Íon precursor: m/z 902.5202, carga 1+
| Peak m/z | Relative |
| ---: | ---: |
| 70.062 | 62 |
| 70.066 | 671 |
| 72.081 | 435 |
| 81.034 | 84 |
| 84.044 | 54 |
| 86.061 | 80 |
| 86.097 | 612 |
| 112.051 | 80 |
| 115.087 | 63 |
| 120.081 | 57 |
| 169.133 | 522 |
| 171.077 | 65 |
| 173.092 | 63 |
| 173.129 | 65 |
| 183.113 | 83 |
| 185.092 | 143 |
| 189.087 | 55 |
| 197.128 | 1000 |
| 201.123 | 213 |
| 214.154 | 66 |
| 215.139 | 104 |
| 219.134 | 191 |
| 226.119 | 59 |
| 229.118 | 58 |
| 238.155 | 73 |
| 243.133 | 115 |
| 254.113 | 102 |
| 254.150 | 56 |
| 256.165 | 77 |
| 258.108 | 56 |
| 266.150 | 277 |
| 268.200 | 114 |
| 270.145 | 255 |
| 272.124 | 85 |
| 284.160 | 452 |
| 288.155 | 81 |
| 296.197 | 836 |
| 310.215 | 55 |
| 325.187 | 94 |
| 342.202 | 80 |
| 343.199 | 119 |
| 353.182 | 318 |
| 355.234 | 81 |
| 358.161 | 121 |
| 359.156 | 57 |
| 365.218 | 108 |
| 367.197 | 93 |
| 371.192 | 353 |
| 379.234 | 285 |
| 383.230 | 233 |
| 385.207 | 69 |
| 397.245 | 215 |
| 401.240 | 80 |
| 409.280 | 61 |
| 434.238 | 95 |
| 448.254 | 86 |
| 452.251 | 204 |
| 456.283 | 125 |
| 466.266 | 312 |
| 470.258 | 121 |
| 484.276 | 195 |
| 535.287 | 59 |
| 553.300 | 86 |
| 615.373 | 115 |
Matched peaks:
ion	m/z
P immonium	70.066
L/I immonium	86.097
internal SPV	284.160
V immonium	72.081
internal SSPV	371.192
b5-18	466.266
internal SPV-18	266.150
internal SPVL	397.245
b2	201.123
b5	484.276
y2	219.134
a5	456.283
y6	615.373
internal SSP-18	254.113
b4-18	367.197
internal SSP	272.124
b3	288.155
y4-18	401.240
b4	385.207
a2	173.129
internal PVL	310.215
Interpretation: ISSPVLSLS (0.60) / ISSPVVTSL (0.30)
Observed mass: 901.513 Da

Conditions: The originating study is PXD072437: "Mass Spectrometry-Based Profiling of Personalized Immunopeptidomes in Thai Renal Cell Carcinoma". Organism: Homo sapiens. Sample conditions: material: kidney tumour tissue; clinical group: renal cell carcinoma; extract: HLA class I immunopeptides (W6/32 immunoprecipitation); fraction: 3. Sample preparation did not include digestion with a protease. The measurements were made on Q Exactive HF.